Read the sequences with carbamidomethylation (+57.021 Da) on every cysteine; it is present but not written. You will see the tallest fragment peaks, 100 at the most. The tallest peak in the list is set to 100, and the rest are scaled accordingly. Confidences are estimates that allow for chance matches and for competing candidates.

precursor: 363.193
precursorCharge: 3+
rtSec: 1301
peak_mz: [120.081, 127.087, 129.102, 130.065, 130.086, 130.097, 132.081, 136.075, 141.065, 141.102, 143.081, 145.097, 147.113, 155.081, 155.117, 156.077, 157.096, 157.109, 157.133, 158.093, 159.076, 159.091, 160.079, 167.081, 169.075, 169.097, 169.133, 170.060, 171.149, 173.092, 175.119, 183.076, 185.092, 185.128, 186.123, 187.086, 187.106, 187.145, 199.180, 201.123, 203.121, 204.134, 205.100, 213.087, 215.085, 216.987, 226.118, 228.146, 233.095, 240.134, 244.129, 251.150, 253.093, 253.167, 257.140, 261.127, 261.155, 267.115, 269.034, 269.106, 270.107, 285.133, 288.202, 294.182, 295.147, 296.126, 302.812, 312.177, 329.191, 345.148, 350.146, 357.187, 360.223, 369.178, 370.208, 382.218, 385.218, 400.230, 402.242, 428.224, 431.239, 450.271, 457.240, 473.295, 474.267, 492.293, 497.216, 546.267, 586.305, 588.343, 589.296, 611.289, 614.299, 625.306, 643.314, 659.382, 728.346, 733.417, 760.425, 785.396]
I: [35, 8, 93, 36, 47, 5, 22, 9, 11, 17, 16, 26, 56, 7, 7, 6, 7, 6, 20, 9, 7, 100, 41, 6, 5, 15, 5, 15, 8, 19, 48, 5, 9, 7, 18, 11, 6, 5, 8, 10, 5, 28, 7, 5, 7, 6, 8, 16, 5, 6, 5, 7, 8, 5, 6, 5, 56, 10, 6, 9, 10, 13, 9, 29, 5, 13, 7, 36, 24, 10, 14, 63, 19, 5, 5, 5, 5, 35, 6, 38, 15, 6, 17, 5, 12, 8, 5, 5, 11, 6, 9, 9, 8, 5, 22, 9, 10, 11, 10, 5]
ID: RAEAWNVGGK
How sure: 0.99
Other candidates: none in contention
Modifications: none
Calculated mass: 1086.5570 Da
Matched intensity: 44%
Bonds covered: 8 of 9
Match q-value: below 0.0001
Marked peaks:
129.102: y1-H2O
130.086: y1-NH3
147.113: y1
159.091: immonium W
186.123: y2-H2O
187.106: y2-NH3
204.134: y2
228.146: b2
244.129: y3-NH3
261.155: y3
329.191: a3
357.187: b3
360.223: y4
400.230: a4
428.224: b4
457.240: y5-NH3
474.267: y5
586.305: a5
614.299: b5
643.314: y6-NH3
728.346: b6

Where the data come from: Species in the dataset: Candida albicans and Proteus mirabilis HI4320. Sample conditions: strain: HI4320; medium: KBM cell culture medium; treatment: none (unconditioned medium); time: 5 h. Digestion: trypsin. Acquired on Q Exactive HF.